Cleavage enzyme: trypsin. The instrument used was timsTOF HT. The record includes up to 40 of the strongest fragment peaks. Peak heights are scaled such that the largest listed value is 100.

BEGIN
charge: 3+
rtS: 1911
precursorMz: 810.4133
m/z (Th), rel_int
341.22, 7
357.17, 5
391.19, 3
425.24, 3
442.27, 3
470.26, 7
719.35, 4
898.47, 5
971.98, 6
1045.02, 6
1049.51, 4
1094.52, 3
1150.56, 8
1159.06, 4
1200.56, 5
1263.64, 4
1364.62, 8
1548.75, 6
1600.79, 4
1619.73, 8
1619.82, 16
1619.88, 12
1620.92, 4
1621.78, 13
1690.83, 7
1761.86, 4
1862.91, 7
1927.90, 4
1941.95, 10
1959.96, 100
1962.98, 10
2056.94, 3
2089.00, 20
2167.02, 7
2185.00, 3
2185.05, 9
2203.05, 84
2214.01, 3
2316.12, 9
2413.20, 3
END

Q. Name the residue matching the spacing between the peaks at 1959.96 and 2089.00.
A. The peaks are 129.04 apart, matching glutamate (E) with residue mass 129.04.

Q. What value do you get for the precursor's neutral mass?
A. Multiplying (m/z − 1.00728) by 3 gives a neutral mass of 2428.218 Da.

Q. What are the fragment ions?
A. y3 +DQ[Deamidated]K 391.19, y7 898.47, y11 1364.62, y13 +LA 1548.75, y15 +AA 1690.83, y16 +A 1761.86, y17 +T 1862.91, y18 +P 1959.96, y19 +E 2089.00, y19(2+) 1045.02, y20 +N 2203.05, y21 +I 2316.12, b3 +IIN 341.22, b4 +E 470.26, y18-H2O 1941.95, y18-NH3(2+) 971.98, y20-H2O 2185.05, internal-INE 357.17

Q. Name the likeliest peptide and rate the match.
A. IINEPTAAALAYGMDKNHKDQ[Deamidated]K (90%); alternatively IINEPTAAALAYGMDKN[Deamidated]HKDQK (5%)
The site of the modification is ambiguous.

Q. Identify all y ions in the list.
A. y3, y7, y11, y13, y15, y16, y17, y18, y19, y20 and y21.

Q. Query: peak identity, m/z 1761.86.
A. m/z: 1761.86 | Ion: y16 | Description: the last 16 residues (AAALAYGMDKNHKDQK), charge 1+